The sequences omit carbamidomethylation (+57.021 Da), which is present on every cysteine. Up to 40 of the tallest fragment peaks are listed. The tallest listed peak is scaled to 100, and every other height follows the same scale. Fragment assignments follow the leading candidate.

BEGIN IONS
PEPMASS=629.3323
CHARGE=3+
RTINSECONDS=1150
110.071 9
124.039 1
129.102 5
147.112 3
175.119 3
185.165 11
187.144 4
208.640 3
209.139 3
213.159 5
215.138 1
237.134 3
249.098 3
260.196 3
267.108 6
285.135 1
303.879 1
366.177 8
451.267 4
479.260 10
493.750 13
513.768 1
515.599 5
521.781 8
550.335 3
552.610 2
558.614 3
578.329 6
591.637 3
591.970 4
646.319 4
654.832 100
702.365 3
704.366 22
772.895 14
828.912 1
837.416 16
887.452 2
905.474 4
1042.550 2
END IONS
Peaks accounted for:
175.119 → y1
513.768 → y8 2+
654.832 → y11 2+
704.366 → y12 2+
772.895 → y13 2+
515.599 → y13 3+
837.416 → y14 2+
558.614 → y14 3+
591.637 → y15 3+
213.159 → b2
479.260 → b4
578.329 → b5
646.319 → y11-NH3 2+
185.165 → a2
451.267 → a4
550.335 → a5
209.139 → internal-HV-CO
237.134 → internal-HV
249.098 → internal-EH-H2O
267.108 → internal-EH
366.177 → internal-VEH
110.071 → immonium H
591.970 → y15 3+ iso1
Candidate peptides:
1. LVEHVPGQPVRNPQCR, probability 0.90
Modified residues: only the fixed ones; Calculated monoisotopic mass: 1884.9741 Da; Cleavages seen: 7 of 15; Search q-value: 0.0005; Source protein: Laminin subunit alpha-2 (LAMA2, P24043); Location: 69-84; Neutral mass: 1884.975 Da

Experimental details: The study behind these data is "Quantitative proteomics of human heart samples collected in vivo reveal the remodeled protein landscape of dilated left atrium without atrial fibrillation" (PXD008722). Origin (species): Homo sapiens. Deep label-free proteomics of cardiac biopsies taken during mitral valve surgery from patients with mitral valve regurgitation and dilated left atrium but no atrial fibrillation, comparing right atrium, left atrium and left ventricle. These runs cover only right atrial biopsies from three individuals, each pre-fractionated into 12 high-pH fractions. Conditions of this sample: material: right atrium biopsy; clinical group: mitral valve regurgitation; fraction: 7. Digestion: trypsin. Precursors were fragmented using HCD; instrument: Q Exactive.